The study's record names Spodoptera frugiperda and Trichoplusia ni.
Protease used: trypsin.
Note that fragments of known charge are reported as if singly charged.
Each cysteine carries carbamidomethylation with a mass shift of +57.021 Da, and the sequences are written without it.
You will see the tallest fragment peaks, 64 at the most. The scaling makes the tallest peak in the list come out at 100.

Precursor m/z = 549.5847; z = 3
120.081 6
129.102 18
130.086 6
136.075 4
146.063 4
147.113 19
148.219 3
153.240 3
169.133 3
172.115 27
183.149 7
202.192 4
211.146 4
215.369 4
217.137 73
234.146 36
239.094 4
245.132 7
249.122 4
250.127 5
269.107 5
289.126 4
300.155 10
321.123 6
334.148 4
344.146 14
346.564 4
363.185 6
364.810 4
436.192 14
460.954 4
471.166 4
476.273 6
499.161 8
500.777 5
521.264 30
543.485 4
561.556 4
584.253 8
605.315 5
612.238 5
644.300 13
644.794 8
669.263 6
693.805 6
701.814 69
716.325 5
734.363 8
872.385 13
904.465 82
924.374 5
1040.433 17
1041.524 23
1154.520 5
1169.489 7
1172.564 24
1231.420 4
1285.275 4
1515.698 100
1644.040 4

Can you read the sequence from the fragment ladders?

The precursor is at m/z 549.5847, its charge is 3+, and its neutral mass is 1645.732 Da.

y series read C-terminus first; origin at water plus a proton (19.018):
y1 147.113: +128.095 = K
y2 234.146: +87.033 = S
y3 363.185: +129.039 = E
y4 476.273: +113.088 = L/I
y5 605.315: +129.042 = E
y6 734.363: +129.048 = E
y8 904.465: +170.102 = a gap that may be A + V, or G + L/I (this step gives no order)
y9 1041.524: +137.059 = H
y10 1172.564: +131.040 = M
y? 1515.698: +343.134 = a gap, left open
The whole peptide (MH+) lies 131.04 above the last y ion, matching M

Putting the steps together: M[gap 343.134]MH[gap 170.102]EELESK. This is not a full sequence. L stands for leucine or isoleucine, which have the same mass.

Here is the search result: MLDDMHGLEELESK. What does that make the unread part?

343.134: LDD, 343.138 by calculation
170.102: GL, 170.106 by calculation
The peptide's calculated mass is 1645.733 Da.

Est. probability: 99%
Peaks accounted for:
| m/z | ion |
|---|---|
| 129.102 | y1-H2O |
| 130.086 | y1-NH3 |
| 147.113 | y1 |
| 217.137 | a2 |
| 234.146 | y2 |
| 245.132 | b2 |
| 269.107 | int(MH) |
| 300.155 | int(GLE) |
| 344.146 | int(LDD) |
| 363.185 | y3 |
| 476.273 | y4 |
| 499.161 | int(DDMH) |
| 521.264 | y9++ |
| 605.315 | y5 |
| 644.300 | y11++ |
| 701.814 | y12++ |
| 734.363 | y6 |
| 904.465 | y8 |
| 1041.524 | y9 |
| 1172.564 | y10 |
| 1515.698 | y13 |